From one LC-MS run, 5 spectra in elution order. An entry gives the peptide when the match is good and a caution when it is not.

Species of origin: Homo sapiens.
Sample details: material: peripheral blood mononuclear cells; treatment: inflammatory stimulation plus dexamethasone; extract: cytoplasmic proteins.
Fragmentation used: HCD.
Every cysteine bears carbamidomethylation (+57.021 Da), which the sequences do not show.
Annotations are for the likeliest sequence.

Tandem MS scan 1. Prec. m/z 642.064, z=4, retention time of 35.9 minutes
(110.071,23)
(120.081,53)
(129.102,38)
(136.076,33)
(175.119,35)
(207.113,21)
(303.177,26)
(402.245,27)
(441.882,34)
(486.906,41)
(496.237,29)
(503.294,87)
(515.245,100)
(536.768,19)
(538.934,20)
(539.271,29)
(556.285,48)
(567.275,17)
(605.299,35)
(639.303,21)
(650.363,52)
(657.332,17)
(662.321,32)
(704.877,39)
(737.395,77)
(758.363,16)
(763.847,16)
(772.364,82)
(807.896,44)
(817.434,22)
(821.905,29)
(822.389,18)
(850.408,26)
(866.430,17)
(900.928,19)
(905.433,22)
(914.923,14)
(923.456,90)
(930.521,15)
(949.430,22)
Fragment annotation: 175.119 -> y1 | 303.177 -> y2 | 402.245 -> y3 | 503.294 -> y4 | 650.363 -> y5 | 737.395 -> y6 | 866.430 -> y7 | 923.456 -> y8 | 905.433 -> y15^2+ | 556.285 -> b5 | 657.332 -> b6 | 536.768 -> b9^2+ | 605.299 -> b10^2+ | 662.321 -> b11^2+ | 441.882 -> b11^3+ | 496.237 -> b12^3+ | 772.364 -> b13^2+ | 515.245 -> b13^3+ | 821.905 -> b14^2+ | 850.408 -> b15^2+ | 567.275 -> b15^3+ | 914.923 -> b16^2+ | 639.303 -> b17^3+ | 763.847 -> b13-NH3^2+ | 110.071 -> imm H | 120.081 -> imm F | 136.076 -> imm Y
Sequence: RGQVDTVCRHNYGVGESFTVQR
Posterior probability: 0.99
Modifications: only the fixed ones

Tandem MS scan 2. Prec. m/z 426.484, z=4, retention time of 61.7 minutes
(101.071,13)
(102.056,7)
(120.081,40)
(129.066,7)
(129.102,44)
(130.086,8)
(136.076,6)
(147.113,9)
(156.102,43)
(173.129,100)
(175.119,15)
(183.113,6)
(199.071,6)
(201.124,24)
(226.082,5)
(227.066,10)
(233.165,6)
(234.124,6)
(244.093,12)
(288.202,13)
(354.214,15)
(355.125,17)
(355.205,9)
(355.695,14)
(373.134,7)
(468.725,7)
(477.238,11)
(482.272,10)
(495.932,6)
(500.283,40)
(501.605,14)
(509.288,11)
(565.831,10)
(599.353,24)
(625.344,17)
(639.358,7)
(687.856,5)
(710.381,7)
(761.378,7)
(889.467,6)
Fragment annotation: 175.119 -> y1 | 501.605 -> y12^3+ | 102.056 -> a1 | 101.071 -> imm Q
Sequence: EADEQLKKELEKSR
Posterior probability: 0.45

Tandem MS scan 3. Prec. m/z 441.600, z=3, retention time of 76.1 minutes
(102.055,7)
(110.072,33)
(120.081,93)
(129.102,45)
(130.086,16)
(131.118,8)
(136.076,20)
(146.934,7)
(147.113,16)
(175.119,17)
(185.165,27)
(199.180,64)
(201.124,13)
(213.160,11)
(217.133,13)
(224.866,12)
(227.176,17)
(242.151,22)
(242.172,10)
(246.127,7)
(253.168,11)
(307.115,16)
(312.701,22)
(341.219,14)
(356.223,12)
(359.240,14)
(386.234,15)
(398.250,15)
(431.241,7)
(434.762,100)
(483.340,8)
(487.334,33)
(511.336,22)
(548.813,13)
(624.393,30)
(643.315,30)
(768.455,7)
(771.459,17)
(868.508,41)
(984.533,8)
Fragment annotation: 175.119 -> y1 | 359.240 -> y3 | 487.334 -> y4 | 624.393 -> y5 | 312.701 -> y5^2+ | 771.459 -> y6 | 386.234 -> y6^2+ | 868.508 -> y7 | 434.762 -> y7^2+ | 548.813 -> y9^2+ | 227.176 -> b2 | 199.180 -> a2 | 110.072 -> imm H | 120.081 -> imm F
Sequence: ILIDPFHKAIR
Posterior probability: 0.90
Modifications: none | Protein match: Large ribosomal subunit protein eL15 (RPL15, P61313) | Protein's organism: Homo sapiens

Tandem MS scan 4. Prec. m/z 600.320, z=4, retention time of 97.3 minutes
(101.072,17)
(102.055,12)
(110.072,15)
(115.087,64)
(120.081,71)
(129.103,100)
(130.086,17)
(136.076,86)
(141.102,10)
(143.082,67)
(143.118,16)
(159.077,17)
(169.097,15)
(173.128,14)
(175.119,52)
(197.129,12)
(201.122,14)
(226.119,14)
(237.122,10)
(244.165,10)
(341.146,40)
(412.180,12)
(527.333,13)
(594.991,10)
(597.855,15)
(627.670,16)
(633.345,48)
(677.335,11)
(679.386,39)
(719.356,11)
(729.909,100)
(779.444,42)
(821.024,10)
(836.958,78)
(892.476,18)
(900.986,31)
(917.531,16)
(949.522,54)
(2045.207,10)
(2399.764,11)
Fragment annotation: 175.119 -> y1 | 597.855 -> y10^2+ | 679.386 -> y11^2+ | 729.909 -> y12^2+ | 779.444 -> y13^2+ | 836.958 -> y14^2+ | 900.986 -> y15^2+ | 949.522 -> y16^2+ | 633.345 -> y16^3+ | 143.082 -> b2 | 527.333 -> y4-H2O | 892.476 -> y15-NH3^2+ | 412.180 -> b5-H2O | 115.087 -> a2 | 141.102 -> AP-CO internal | 159.077 -> AS internal | 169.097 -> AP internal | 173.128 -> VT-CO internal | 201.122 -> VT internal | 226.119 -> PQ internal | 341.146 -> PQD internal | 101.072 -> imm Q | 102.055 -> imm E | 110.072 -> imm H | 136.076 -> imm Y
Sequence: AAASEAPQDVTYAQLHSLTLRR
Posterior probability: 0.90
Modifications: none

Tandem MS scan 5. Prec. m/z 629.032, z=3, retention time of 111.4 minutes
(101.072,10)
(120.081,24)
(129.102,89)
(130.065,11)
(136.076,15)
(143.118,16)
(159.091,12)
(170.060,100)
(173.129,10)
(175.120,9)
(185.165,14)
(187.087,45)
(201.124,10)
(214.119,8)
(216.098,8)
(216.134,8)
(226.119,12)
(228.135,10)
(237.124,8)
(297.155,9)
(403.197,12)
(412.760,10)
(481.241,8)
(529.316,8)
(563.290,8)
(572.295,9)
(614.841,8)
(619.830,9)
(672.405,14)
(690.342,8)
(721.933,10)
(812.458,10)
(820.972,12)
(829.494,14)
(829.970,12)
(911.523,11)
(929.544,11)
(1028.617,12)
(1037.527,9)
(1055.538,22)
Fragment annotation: 929.544 -> y8 | 1028.617 -> y9 | 672.405 -> y12^2+ | 721.933 -> y13^2+ | 829.494 -> y15^2+ | 228.135 -> b3 | 911.523 -> y8-H2O | 820.972 -> y15-NH3^2+ | 101.072 -> a2
Sequence: AGVNTVTTLVENKKAQLV
Posterior probability: 0.90
Modifications: none | Protein match: Large ribosomal subunit protein eL8 (RPL7A, P62424) | Protein's organism: Homo sapiens